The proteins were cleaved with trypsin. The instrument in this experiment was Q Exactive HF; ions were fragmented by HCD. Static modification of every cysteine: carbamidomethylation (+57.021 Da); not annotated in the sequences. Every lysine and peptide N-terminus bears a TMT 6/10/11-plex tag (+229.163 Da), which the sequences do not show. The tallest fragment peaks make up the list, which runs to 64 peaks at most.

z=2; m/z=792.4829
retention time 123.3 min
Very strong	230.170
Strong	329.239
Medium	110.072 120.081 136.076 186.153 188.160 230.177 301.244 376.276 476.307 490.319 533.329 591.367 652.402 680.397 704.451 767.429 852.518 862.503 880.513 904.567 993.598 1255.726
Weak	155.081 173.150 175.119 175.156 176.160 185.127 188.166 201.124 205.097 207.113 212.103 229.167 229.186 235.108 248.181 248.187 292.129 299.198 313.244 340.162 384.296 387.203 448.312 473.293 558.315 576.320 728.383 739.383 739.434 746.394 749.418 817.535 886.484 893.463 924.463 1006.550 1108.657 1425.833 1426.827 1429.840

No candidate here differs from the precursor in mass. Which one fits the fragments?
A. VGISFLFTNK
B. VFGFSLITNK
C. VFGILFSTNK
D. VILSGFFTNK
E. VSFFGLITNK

Answer: B
Counting the matched b and y ions gives 6 for A, 15 for B, 9 for C, 6 for D and 10 for E.

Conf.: 99%
Annotation:
  120.081 imm. F
  201.124 int. SL
  205.097 int. FG
  207.113 int. FS-CO
  230.170 intact tag
  235.108 int. FS
  292.129 int. GFS
  301.244 a1
  329.239 b1
  376.276 y1
  448.312 a2
  473.293 y2-NH3
  476.307 b2
  490.319 y2
  533.329 b3
  591.367 y3
  652.402 a4
  680.397 b4
  704.451 y4
  739.434 a5
  749.418 b5-H2O
  767.429 b5
  817.535 y5
  852.518 a6
  862.503 b6-H2O
  880.513 b6
  904.567 y6
  993.598 b7
  1108.657 y8
  1255.726 y9